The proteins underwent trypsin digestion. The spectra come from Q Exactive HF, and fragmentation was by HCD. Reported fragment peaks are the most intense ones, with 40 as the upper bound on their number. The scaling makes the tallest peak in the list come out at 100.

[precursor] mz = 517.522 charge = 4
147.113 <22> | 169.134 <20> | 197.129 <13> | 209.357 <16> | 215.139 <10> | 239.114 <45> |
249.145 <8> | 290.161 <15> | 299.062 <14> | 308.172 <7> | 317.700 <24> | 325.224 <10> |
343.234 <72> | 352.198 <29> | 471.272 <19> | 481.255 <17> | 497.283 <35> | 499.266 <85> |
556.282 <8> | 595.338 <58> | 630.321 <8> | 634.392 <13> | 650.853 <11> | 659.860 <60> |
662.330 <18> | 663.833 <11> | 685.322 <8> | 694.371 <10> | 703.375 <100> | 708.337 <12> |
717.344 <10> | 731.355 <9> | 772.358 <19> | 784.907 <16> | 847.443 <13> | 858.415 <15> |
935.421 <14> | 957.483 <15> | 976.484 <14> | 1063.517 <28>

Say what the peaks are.
147.113 [y1 +K], 343.234 [y3 +PV], 634.392 [y5 +YK], 317.700 [y5 2+], 595.338 [y10 2+], 659.860 [y11 2+ +E], 703.375 [y12 2+ +S], 784.907 [y13 2+ +Y], 239.114 [b2 +HT], 352.198 [b3 +L], 499.266 [b4 +F], 662.330 [b5 +Y], 935.421 [b8 +SEG], 717.344 [b12 2+], 325.224 [y3-H2O], 650.853 [y11-H2O 2+], 694.371 [y12-H2O 2+], 481.255 [b4-H2O], 731.355 [b6-H2O], 708.337 [b12-H2O 2+], 471.272 [a4], 169.134 [internal-PV-CO], 197.129 [internal-PV], 215.139 [internal-TL]

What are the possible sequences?
HTLFYSEGNRLDYKPVK
Certainty: 0.99

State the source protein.
Succinate dehydrogenase flavoprotein subunit (sdhA, Q0K8F9), residues 560 to 576.

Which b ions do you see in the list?
b2, b3, b4, b5, b8 and b12.

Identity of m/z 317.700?
Ion y5 2+ is the peak at m/z 317.700: the last 5 residues (YKPVK), charge 2+.

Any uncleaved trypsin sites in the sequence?
Count: 1. Location: after R10.